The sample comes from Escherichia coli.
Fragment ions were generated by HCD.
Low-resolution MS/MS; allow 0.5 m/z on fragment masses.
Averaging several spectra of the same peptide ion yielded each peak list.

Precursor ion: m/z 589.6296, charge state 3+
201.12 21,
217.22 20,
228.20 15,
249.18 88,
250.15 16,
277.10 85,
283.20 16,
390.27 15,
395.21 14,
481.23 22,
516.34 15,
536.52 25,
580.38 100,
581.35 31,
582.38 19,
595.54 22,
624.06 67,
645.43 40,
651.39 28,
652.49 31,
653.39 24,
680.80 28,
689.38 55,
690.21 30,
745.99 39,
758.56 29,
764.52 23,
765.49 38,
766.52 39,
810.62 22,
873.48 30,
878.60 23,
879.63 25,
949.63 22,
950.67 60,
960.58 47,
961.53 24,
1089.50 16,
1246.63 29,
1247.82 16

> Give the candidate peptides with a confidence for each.
FELMGTQSDIENVRK [0.99]

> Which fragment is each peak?
516.34	y4
645.43	y5
758.56	y6
873.48	y7
960.58	y8
481.23	y8²⁺
595.54	y10²⁺
1246.63	y11
624.06	y11²⁺
689.38	y12²⁺
745.99	y13²⁺
810.62	y14²⁺
277.10	b2
390.27	b3
395.21	b7-H2O²⁺
249.18	a2
651.39	a6
961.53	y8 iso1
1247.82	y11 iso1